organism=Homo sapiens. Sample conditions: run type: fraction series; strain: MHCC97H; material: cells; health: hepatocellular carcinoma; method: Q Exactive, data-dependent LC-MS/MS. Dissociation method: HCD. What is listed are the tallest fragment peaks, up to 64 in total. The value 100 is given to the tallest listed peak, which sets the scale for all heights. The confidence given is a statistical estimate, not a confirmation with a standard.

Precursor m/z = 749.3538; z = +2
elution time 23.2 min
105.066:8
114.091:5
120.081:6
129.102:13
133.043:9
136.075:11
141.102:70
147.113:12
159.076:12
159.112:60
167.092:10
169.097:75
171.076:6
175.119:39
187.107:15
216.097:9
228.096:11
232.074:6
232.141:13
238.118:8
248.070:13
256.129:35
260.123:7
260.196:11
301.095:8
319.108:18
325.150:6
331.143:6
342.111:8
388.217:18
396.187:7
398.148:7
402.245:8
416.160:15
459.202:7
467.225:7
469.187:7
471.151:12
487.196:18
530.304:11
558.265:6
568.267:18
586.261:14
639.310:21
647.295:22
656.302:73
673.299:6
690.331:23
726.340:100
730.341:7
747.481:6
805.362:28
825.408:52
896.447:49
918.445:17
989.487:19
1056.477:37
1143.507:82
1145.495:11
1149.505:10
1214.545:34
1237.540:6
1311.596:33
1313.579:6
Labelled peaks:
- immonium C(cam), 133.043
- immonium Y, 136.075
- internal AS, 159.076
- a2, 159.112
- b2-H2O, 169.097
- y1, 175.119
- b2, 187.107
- internal C(cam)A, 232.074
- internal PAS-H2O, 238.118
- internal SC(cam), 248.070
- internal PAS, 256.129
- internal SAT, 260.123
- internal ASC(cam)-H2O, 301.095
- internal ASC(cam), 319.108
- internal C(cam)AV, 331.143
- internal PASC(cam), 416.160
- y3, 467.225
- internal PASC(cam)A, 487.196
- y4, 568.267
- internal PASC(cam)AV, 586.261
- y5, 639.310
- y12-H2O++, 647.295
- y12++, 656.302
- b7, 673.299
- y6, 726.340
- y7, 825.408
- y8, 896.447
- y9, 1056.477
- y10, 1143.507
- y11, 1214.545
- y12, 1311.596
Possible peptides: {"SVPASC(cam)AVSATYER": 0.99}
Modifications: carbamidomethylation on C6 | Elemental formula: C62H100N18O23S | Intensity explained: 69% | Species: Homo sapiens | Order not fixed by the main ion series: S1-V2, Y12-E13